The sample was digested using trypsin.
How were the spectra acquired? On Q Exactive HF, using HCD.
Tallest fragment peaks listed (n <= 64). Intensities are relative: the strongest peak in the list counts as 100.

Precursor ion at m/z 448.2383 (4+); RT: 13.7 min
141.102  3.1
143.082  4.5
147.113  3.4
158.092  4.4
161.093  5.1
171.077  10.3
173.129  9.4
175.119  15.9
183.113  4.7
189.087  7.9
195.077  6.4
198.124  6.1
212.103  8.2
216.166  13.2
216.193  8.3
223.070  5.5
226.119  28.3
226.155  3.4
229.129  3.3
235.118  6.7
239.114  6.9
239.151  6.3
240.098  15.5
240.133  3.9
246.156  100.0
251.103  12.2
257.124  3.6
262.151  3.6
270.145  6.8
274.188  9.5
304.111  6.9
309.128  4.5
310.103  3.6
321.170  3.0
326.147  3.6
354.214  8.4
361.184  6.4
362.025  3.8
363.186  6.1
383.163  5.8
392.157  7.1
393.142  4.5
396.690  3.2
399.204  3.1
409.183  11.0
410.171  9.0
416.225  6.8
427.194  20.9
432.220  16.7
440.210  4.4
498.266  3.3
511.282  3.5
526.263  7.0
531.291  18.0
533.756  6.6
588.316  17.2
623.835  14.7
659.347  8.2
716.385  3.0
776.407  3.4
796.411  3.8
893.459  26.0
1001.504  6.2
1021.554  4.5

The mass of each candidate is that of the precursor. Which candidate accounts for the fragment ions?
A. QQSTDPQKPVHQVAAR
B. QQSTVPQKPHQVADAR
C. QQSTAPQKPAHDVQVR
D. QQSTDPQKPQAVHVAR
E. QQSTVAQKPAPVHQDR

B (QQSTVPQKPHQVADAR).

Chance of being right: 99%
Assignments: y2 = 246.156; PQ internal = 226.119; y8 = 893.459; b4-H2O = 427.194; y5 = 531.291; y4 = 432.220; y1 = 175.119; b2-NH3 = 240.098; y11++ = 623.835; ST-H2O internal = 171.077; PQK internal = 354.214; y6 = 659.347; ST internal = 189.087; b5-H2O = 526.263; b2-H2O = 239.114; y11+++ = 416.225; PH internal = 235.118; y3 = 361.184; PQ-CO internal = 198.124; ST-CO internal = 161.093; y9 = 1021.554; y1-NH3 = 158.092; y7 = 796.411; b2 = 257.124; b3-H2O = 326.147; y9++ = 511.282; KP internal = 226.155; a2 = 229.129; y6-H2O++ = 321.170; PQKPHQ internal = 716.385